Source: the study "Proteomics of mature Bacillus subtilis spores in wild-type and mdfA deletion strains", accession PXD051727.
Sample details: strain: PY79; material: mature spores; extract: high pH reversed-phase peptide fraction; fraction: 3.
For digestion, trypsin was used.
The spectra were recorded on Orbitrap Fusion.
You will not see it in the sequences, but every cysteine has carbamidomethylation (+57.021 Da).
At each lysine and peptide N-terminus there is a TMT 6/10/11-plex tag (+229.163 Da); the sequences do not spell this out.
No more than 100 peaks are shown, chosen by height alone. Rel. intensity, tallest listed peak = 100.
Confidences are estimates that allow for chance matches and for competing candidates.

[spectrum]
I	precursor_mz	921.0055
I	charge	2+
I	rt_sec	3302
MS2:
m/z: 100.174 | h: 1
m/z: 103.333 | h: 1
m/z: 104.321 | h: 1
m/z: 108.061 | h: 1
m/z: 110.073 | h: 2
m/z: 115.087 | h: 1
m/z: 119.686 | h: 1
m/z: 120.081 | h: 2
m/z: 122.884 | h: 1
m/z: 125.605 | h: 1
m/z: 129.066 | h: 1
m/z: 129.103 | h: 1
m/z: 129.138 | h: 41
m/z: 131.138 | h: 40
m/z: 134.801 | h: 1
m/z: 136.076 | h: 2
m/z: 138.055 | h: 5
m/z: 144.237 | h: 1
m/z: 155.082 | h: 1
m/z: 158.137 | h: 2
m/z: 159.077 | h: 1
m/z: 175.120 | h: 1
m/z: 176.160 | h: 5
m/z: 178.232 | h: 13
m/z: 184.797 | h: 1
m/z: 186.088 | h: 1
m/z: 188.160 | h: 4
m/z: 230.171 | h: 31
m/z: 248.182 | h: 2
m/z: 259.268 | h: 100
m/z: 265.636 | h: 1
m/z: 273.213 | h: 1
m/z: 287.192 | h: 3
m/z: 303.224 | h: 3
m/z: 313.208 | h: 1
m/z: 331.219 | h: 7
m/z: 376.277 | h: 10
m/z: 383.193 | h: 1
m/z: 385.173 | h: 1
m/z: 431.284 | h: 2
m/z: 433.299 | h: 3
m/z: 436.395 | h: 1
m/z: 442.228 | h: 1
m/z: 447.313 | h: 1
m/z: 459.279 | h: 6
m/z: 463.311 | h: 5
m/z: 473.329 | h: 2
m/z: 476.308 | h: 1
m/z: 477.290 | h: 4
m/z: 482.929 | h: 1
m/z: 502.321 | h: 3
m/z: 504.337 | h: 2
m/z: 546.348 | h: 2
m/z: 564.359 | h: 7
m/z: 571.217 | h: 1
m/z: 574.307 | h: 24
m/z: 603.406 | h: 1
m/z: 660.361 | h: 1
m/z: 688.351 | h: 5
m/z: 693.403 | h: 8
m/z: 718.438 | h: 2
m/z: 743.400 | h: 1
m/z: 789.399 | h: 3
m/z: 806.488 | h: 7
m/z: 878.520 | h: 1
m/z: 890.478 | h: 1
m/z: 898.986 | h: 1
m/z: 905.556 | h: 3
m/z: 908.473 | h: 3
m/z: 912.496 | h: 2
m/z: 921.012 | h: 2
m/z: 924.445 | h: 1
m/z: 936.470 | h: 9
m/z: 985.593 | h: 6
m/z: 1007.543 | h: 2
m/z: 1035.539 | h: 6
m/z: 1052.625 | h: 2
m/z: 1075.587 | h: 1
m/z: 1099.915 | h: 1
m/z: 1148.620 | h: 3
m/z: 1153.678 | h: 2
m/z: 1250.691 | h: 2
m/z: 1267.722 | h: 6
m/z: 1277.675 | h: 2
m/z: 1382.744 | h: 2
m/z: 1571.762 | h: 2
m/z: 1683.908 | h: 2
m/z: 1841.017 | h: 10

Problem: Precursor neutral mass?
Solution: 1839.996 Da, obtained as 2 × (m/z − 1.00728).

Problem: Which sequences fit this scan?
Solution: TQN(deam)NTFVIETSK - firm, 99%

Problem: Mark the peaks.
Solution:
  376.277 y1
  463.311 y2
  564.359 y3
  693.403 y4
  806.488 y5
  905.556 y6
  1052.625 y7
  1153.678 y8
  1267.722 y9
  1382.744 y10
  331.219 b1
  459.279 b2
  574.307 b3
  688.351 b4
  789.399 b5
  936.470 b6
  1035.539 b7
  1148.620 b8
  1277.675 b9
  546.348 y3-H2O
  1250.691 y9-NH3
  303.224 a1
  431.284 a2
  908.473 a6
  1007.543 a7
  912.496 p-NH3 2+
  921.012 p 2+
  1841.017 p
  120.081 F immonium
  230.171 tag ion
  129.138 reporter ion
  131.138 reporter ion

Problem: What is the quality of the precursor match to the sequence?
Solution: Error in ppm: -1.1 (calculated m/z 921.0065).